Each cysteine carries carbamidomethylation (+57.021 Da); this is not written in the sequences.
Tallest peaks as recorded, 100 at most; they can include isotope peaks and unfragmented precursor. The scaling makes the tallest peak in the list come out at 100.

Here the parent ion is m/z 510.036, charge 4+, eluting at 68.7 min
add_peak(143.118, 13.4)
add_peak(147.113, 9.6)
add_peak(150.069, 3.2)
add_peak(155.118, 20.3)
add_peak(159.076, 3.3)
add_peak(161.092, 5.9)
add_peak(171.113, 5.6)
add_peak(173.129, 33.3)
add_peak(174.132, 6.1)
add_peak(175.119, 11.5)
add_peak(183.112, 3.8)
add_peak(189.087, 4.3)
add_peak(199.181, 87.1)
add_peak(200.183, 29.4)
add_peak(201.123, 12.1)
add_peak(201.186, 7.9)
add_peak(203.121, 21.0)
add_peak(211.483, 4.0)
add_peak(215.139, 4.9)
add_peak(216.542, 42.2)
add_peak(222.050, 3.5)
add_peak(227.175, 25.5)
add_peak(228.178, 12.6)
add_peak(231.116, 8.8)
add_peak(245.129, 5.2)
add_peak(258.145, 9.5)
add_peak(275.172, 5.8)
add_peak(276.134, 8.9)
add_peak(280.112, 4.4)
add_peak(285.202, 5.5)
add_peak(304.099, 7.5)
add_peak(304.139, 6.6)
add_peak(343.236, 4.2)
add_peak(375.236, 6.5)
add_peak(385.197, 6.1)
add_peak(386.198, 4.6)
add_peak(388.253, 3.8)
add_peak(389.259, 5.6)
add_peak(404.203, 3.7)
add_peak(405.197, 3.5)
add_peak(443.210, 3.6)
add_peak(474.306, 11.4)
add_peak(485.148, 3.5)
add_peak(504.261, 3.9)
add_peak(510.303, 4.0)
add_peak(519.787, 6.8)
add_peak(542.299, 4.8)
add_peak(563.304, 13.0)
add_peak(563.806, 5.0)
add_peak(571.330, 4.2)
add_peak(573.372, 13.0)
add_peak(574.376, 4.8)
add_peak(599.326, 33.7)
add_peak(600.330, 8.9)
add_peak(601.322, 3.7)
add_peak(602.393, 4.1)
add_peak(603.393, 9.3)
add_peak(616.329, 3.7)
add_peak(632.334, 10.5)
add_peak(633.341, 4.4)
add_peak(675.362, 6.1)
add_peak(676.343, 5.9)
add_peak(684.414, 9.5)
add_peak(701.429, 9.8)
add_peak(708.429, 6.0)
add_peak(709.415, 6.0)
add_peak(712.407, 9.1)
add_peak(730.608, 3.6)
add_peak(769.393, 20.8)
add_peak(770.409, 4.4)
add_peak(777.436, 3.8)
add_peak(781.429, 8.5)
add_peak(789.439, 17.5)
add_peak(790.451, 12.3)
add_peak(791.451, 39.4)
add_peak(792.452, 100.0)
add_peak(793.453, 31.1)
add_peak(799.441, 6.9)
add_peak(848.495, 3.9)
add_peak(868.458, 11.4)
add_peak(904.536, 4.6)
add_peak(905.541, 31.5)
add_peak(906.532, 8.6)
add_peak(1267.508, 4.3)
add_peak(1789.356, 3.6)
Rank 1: RAGLGSGLSLSGIVHQELSR, confident, 99%
Molecular formula: C86H149N29O28
Backbone bonds with an ion: 11 of 19
Species: Bos taurus
Observed mass: 2036.115 Da
Order not fixed by the main ion series: R1-S6, G12-I13, Q16-E17, L18-S19
Assigned peaks:
y1 175.119
y2-17 245.129
y3 375.236
y6(2+) 385.197
y9(2+) 519.787
b6 542.299
y10(2+) 563.304
y10(2+) isotope 563.806
a7 571.330
b7 599.326
b7 isotope 600.330
y5 632.334
y5 isotope 633.341
a8 684.414
b8 712.407
y6 769.393
b9-18 781.429
b9 799.441
y7 868.458

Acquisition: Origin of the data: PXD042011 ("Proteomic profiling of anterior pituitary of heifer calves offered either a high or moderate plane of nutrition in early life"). Sample species: Bos taurus. Sample conditions: material: anterior pituitary; time: 21 weeks of age. Digestion: trypsin. Run on Q Exactive HF, fragmented with HCD.